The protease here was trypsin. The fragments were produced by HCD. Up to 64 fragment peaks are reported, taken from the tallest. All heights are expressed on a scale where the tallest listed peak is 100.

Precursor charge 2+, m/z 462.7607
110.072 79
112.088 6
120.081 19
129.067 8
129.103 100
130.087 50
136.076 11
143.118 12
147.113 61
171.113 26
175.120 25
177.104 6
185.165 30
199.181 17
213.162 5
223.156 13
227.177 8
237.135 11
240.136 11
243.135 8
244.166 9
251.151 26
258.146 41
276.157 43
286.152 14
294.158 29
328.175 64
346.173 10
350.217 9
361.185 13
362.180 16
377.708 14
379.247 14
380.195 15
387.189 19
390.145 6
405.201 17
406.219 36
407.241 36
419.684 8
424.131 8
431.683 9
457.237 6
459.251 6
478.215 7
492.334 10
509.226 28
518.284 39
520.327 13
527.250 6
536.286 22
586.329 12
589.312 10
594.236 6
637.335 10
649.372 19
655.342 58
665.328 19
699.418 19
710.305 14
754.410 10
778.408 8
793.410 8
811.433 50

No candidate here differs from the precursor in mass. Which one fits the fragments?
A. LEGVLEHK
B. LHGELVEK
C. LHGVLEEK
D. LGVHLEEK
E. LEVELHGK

D, that is, LGVHLEEK.

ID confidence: 0.99
Explained peaks:
y1-18	129.103
Imm-H	110.072
y5(2+)	328.175
y1	147.113
y5	655.342
y1-17	130.087
y7	811.433
y2	276.157
y2-18	258.146
y4	518.284
y7(2+)	406.219
b4	407.241
internal GVH	294.158
b2	171.113
internal HL	251.151
y3-18	387.189
b6	649.372
y3	405.201
internal HLE	380.195
y6(2+)	377.708
a4	379.247
b5	520.327
internal HL-28	223.156
a2	143.118
internal VH	237.135
y5-18	637.335
a5	492.334
y6	754.410
internal LE	243.135
b7	778.408